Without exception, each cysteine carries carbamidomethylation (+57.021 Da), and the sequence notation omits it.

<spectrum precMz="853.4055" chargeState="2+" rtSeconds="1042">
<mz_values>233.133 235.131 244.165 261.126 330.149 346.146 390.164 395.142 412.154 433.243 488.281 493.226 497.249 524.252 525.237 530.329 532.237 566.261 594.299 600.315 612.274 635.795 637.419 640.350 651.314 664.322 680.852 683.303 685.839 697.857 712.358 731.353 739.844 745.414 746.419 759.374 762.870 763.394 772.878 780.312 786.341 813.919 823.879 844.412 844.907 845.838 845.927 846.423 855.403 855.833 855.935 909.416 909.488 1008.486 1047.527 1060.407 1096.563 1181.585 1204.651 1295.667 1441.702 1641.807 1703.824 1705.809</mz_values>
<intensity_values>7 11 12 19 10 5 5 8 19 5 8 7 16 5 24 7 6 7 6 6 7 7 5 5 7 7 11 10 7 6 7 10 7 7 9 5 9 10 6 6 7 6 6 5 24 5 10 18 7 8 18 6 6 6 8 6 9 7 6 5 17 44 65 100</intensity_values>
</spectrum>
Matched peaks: 530.329 y4 | 745.414 y6 | 1181.585 y10 | 1441.702 y12 | 412.154 b3 | 525.237 b4 | 612.274 b5 | 683.303 b6 | 712.358 y12-H2O++ | 762.870 y13-H2O++ | 780.312 b7-H2O | 844.412 prec-H2O++ | 844.907 prec-NH3++ | 1705.809 prec
Peptide matches:
1. YTM(+15.99)LSADYSQIELR: 0.99
Formula: C74H116N18O26S
Theoretical neutral mass: 1704.8029 Da
Error: -3.8 ppm
Share of listed intensity explained: 34%
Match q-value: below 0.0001
Protein: DNA polymerase I (polA, B2UNN5)
Residues the ladder does not order: Y1-T2, D7-Y8, S9-Q10, I11-R14

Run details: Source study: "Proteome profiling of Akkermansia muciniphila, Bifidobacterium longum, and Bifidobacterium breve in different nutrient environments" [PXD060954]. The sample material stems from Akkermansia muciniphila ATCC BAA-835. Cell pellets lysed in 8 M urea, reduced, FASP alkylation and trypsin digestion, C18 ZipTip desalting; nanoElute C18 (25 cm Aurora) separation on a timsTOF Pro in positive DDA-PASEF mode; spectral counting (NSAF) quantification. Experimental condition: strain: ATCC BAA-835; treatment: monoculture; medium: BHI base medium; material: cell pellet; time: 24 h. The proteins underwent trypsin digestion. Source instrument: timsTOF Pro.